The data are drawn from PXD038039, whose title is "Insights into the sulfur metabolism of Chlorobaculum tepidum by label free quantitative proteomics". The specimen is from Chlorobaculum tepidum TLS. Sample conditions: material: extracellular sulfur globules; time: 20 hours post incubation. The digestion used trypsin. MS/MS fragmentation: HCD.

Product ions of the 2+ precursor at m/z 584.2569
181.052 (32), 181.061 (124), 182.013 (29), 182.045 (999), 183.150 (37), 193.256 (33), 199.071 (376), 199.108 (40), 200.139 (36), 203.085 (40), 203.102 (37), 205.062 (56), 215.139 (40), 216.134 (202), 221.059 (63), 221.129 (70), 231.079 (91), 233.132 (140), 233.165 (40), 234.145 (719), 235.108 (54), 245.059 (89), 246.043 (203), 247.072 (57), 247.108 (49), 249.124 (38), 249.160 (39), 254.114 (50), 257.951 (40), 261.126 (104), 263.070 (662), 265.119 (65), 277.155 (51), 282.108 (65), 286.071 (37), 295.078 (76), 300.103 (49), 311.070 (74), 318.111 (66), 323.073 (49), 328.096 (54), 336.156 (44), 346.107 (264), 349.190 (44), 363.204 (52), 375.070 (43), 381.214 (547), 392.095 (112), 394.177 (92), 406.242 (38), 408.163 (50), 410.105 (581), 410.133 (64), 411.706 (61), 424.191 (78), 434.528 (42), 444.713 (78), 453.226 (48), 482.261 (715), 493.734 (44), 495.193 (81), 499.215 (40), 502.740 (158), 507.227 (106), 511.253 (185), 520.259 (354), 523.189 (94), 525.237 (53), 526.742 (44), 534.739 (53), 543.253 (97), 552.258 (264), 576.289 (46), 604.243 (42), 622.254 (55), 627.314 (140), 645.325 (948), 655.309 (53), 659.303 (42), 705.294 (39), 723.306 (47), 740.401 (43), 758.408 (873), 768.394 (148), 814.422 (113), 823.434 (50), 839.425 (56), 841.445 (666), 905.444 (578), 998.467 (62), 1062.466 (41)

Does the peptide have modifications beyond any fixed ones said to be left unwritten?
Yes; oxidation on M2 and oxidation on M3.

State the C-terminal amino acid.
Lysine, K.

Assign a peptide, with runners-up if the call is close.
DM[+15.9949]M[+15.9949]LYTFSK (confidence 99%)

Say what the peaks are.
234.145: y2
381.214: y3
482.261: y4
645.325: y5
758.408: y6
905.444: y7
453.226: y7++
526.742: y8++
263.070: b2
410.105: b3
523.189: b4
216.134: y2-H2O
363.204: y3-H2O
627.314: y5-H2O
740.401: y6-H2O
841.445: y7-CH4SO
444.713: y7-NH3++
199.071: b2-CH4SO
245.059: b2-H2O
346.107: b3-CH4SO
392.095: b3-H2O
622.254: b5-CH4SO
723.306: b6-CH4SO
495.193: a4
552.258: parent-CH4SO++
221.129: int(TF-CO)
233.132: int(M[+15.9949]L-CO)
235.108: int(FS)
247.108: int(YT-H2O)
249.124: int(TF)
249.160: int(LY-CO)
261.126: int(M[+15.9949]L)
265.119: int(YT)
277.155: int(LY)
295.078: int(M[+15.9949]M[+15.9949])
336.156: int(TFS)
408.163: int(M[+15.9949]M[+15.9949]L)
424.191: int(M[+15.9949]LY)
525.237: int(M[+15.9949]LYT)

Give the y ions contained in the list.
y2, y3, y4, y5, y6, y7 and y8.

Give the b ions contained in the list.
b2, b3 and b4.

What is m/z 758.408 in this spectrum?
It is y6 at m/z 758.408: the last 6 residues (LYTFSK), charge 1+.

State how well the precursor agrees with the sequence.
Theoretical m/z 584.2567; mass error +0.4 ppm.